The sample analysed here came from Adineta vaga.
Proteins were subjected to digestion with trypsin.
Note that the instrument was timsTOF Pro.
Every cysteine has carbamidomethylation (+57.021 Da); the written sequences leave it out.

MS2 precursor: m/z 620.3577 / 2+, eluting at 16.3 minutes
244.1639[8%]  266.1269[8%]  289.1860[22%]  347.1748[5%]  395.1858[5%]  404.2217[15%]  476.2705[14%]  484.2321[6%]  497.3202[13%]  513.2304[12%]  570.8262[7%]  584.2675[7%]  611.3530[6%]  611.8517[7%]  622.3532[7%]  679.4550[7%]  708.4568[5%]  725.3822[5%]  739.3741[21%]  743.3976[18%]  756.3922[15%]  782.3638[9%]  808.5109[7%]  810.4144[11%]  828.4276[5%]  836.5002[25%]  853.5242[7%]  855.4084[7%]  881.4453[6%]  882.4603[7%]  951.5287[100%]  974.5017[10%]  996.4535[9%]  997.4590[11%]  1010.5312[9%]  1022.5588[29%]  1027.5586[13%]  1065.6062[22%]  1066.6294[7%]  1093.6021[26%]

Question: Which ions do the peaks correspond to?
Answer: 289.1860 [y3], 404.2217 [y4], 476.2705 [b8++], 497.3202 [b4], 570.8262 [y10++], 611.3530 [precursor-H2O++], 611.8517 [precursor-NH3++], 725.3822 [y7-H2O], 743.3976 [y7], 808.5109 [a7], 836.5002 [b7], 882.4603 [y8-NH3], 951.5287 [b8], 1010.5312 [y9-NH3], 1022.5588 [b9], 1027.5586 [y9], 1065.6062 [a10], 1093.6021 [b10]

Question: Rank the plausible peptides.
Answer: VIQRPLEDAAK, probability 0.99
Probable co-eluting peptide: HQFAPSNVDPK/2 at m/z 620.31, with 244.1639 [y2], 266.1269 [b2], 484.2321 [b4], 756.3922 [y7], 782.3638 [b7], 974.5017 [y9], 996.4535 [b9]